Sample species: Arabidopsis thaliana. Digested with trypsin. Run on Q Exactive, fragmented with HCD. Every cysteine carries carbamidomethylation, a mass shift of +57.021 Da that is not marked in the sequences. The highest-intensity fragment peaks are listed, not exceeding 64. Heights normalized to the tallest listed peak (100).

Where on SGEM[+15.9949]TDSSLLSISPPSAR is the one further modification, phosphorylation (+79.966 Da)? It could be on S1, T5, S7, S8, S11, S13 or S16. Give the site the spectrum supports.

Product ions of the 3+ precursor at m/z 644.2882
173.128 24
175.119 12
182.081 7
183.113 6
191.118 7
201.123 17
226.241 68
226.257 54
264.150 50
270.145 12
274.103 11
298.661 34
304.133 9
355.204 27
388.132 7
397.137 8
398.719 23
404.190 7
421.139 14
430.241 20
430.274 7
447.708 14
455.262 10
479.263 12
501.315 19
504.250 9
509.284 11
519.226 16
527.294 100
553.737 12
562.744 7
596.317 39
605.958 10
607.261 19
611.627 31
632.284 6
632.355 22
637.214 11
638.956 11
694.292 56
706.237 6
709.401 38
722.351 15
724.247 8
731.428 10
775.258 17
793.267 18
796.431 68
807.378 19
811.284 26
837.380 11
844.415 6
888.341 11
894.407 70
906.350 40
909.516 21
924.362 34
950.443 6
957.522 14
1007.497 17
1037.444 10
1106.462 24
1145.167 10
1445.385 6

y7++ at 404.190, y6 at 694.292 and y7 at 807.378: consistent with S13, not with S11. What is seen for y5++ at 264.150, y4 at 430.241 and y5 at 527.294 fits S13 and does not fit S16. Checked against y6 at 694.292, y8 at 894.407 and b9 at 924.362: S13 fits, no fit for S8. The site turns out to be S13: SGEM[+15.9949]TDSSLLSIS[+79.9663]PPSAR.

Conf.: 99%
Annotation: 173.128: internal-SL-CO, 175.119: y1, 183.113: internal-SL-H2O, 201.123: internal-SL, 264.150: y5++, 274.103: b3, 298.661: y6-H3PO4++, 355.204: y7-H3PO4++, 398.719: y8-H3PO4++, 404.190: y7++, 421.139: b4, 430.241: y4, 447.708: y8++, 455.262: y9-H3PO4++, 504.250: y9++, 509.284: y5-H2O, 527.294: y5, 596.317: y6-H3PO4, 611.627: precursor-H3PO4+++, 637.214: b6, 694.292: y6, 706.237: b7-H2O, 709.401: y7-H3PO4, 724.247: b7, 793.267: b8-H2O, 796.431: y8-H3PO4, 807.378: y7, 811.284: b8, 894.407: y8, 906.350: b9-H2O, 909.516: y9-H3PO4, 924.362: b9, 1007.497: y9, 1037.444: b10, 1106.462: b11-H2O